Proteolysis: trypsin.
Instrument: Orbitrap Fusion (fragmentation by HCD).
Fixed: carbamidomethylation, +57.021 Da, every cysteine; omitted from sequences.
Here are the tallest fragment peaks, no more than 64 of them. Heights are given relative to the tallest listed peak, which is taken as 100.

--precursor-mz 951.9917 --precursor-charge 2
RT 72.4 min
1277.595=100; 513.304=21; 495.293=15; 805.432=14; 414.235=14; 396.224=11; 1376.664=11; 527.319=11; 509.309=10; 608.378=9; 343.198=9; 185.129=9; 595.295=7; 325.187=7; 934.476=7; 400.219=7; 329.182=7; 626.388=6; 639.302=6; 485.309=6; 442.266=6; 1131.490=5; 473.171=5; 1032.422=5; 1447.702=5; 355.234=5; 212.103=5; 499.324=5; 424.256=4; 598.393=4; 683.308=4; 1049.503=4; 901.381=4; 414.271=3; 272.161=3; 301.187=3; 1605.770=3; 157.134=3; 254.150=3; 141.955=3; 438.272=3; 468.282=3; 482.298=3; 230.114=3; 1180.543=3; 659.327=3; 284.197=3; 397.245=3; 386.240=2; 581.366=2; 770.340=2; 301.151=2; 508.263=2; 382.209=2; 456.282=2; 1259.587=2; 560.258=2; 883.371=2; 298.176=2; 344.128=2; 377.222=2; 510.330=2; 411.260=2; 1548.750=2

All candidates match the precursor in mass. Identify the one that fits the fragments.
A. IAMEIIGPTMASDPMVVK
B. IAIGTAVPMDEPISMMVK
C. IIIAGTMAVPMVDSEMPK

B, sequence IAIGTAVPMDEPISMMVK. Matched fragment ions of the b and y series: 1 for A, 18 for B and 0 for C.

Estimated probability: 99%
Peaks accounted for: 377.222 is y3; 508.263 is y4; 595.295 is y5; 805.432 is y7; 934.476 is y8; 1049.503 is y9; 1180.543 is y10; 1277.595 is y11; 639.302 is y11(2+); 1376.664 is y12; 1447.702 is y13; 1548.750 is y14; 1605.770 is y15; 185.129 is b2; 355.234 is b4; 456.282 is b5; 527.319 is b6; 626.388 is b7; 1259.587 is y11-H2O; 438.272 is b5-H2O; 509.309 is b6-H2O; 608.378 is b7-H2O; 157.134 is a2; 499.324 is a6; 598.393 is a7; 212.103 is int(GTA-H2O); 230.114 is int(GTA); 254.150 is int(IGT-H2O); 272.161 is int(IGT); 298.176 is int(PIS); 329.182 is int(GTAV); 343.198 is int(AIGT); 344.128 is int(PMD); 473.171 is int(PMDE); 560.258 is int(PISMM); 659.327 is int(PISMMV); 683.308 is int(PMDEPI)